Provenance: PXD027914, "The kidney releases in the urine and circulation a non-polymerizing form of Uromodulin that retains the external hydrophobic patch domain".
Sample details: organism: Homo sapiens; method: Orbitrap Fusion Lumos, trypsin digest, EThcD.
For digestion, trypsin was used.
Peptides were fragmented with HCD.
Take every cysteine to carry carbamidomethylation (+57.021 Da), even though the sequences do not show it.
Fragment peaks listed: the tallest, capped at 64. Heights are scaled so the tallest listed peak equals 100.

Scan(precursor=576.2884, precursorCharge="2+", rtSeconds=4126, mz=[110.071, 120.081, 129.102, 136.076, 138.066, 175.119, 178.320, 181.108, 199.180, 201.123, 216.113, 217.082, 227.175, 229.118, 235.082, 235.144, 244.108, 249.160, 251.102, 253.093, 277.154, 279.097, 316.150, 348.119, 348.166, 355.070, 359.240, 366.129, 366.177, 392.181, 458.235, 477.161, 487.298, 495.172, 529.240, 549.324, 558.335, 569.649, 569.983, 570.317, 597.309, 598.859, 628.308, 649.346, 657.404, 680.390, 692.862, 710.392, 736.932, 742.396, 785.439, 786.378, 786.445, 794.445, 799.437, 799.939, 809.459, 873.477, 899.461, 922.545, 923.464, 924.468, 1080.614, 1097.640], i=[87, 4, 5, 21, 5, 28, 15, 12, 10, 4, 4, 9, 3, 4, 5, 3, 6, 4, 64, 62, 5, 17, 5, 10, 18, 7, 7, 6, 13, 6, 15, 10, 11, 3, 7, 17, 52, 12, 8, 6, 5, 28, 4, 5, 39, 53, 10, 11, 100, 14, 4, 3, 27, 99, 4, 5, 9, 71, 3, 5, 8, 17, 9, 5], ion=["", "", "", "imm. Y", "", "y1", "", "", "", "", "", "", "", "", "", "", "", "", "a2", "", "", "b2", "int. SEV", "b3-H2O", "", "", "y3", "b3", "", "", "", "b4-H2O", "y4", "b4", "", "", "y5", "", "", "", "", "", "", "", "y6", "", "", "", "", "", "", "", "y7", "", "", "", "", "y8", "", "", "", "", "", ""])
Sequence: DYSEVAQALR
Conf.: almost certain
Formula: C49H78N14O18; Monoisotopic mass: 1150.5619 Da; Error: +0.3 ppm; Cleavages seen: 7 of 9; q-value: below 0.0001; Neutral mass: 1150.562 Da